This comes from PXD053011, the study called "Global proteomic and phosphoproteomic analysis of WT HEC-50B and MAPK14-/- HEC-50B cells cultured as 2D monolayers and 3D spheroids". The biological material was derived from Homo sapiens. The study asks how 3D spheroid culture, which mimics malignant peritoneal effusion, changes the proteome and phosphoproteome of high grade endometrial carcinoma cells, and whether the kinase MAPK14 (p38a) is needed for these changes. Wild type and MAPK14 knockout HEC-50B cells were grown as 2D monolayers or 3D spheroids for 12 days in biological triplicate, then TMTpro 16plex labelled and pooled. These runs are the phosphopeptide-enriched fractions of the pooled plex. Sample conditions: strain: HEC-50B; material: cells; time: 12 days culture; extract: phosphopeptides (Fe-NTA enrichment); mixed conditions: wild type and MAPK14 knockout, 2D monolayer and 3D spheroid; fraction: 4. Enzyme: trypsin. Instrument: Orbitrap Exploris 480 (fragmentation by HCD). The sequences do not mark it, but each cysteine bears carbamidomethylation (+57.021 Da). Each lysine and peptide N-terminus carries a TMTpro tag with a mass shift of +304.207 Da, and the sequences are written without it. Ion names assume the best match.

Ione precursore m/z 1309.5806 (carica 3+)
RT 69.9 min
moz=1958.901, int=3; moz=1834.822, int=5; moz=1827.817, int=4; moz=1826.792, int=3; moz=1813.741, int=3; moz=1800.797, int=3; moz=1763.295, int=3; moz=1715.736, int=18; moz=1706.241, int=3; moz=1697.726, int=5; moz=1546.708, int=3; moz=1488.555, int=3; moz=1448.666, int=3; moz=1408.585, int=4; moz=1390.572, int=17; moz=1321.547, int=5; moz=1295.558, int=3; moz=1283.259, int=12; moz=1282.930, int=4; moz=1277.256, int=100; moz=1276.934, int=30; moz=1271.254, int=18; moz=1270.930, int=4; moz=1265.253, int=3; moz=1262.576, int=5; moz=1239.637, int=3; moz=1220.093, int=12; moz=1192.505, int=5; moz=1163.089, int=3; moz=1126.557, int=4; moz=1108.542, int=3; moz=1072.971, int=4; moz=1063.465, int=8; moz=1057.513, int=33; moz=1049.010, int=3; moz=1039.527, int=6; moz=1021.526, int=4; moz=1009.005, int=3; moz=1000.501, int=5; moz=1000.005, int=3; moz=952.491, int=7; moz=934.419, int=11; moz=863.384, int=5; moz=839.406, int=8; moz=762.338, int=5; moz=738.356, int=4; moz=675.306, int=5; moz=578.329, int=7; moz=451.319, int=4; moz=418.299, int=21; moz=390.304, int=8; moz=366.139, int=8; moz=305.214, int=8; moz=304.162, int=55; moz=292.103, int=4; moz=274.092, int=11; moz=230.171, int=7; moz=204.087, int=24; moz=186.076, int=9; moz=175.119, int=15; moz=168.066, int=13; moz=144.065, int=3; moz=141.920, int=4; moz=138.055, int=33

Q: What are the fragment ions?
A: 175.119 [y1] | 304.162 [y2] | 675.306 [y6] | 762.338 [y7] | 863.384 [y8] | 934.419 [y9] | 1063.465 [y10] | 1192.505 [y11] | 1321.547 [y12] | 1488.555 [y13] | 418.299 [b1] | 578.329 [b2] | 738.356 [b3] | 839.406 [b4] | 952.491 [b5] | 1039.527 [b6] | 1126.557 [b7] | 1239.637 [b8] | 1000.005 [b16++] | 1057.513 [b17++] | 1220.093 [b20++] | 1390.572 [y13-H3PO4] | 1715.736 [y16-H3PO4] | 1072.971 [y20-H3PO4++] | 1295.558 [y25-H3PO4++] | 1706.241 [y32-H3PO4++] | 1108.542 [b7-H2O] | 1763.295 [b31-H3PO4++] | 1827.817 [b32-H3PO4++] | 390.304 [a1] | 305.214 [tag ion] | 1000.501 [b16++ M+1]

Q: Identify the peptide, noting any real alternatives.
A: LCCTLSSLSSAAETGRDPLDS[Phospho]EEEATSGAQDER - confident